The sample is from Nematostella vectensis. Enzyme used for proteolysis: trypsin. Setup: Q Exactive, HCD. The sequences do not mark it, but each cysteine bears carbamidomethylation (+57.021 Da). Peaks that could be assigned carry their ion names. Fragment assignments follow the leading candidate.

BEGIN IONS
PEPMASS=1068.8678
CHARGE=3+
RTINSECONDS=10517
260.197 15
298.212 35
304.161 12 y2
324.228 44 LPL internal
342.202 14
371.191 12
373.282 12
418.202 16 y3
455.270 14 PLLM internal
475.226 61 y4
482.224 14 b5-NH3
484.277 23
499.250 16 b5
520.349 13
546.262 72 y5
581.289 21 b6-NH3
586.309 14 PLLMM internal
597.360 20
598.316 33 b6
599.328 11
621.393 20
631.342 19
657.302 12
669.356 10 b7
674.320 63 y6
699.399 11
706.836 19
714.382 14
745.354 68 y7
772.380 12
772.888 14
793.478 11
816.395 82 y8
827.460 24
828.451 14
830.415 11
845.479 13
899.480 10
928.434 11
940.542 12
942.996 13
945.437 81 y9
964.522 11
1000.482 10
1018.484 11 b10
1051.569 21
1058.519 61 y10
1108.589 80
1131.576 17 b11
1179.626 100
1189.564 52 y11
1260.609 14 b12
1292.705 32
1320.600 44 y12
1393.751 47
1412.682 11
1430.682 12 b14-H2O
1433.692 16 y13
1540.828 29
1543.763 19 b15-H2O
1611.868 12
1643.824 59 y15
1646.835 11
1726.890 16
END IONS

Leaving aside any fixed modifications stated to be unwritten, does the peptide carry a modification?
Nope.

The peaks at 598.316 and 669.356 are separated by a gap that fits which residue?
Gap of 71.040 observed, consistent with residue mass 71.037 for alanine (A).

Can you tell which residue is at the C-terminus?
Arginine, symbol R.

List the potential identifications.
AVVDNVADSFLETSLPLLMMIEAAQAGNER
Reliability: secure
Other contenders: n/a
Another precursor seems to contribute: AILLDAFTIAGSDEVTFILK, 2+, precursor 1069.10. Ions: y2 260.197, b3 298.212, y3 373.282, y4 520.349, b6 597.360, y5 621.393, b8 845.479, y9 1051.569, y10 1108.589, y11 1179.626, y12 1292.705, y13 1393.751, y14 1540.828, y15 1611.868, y16 1726.890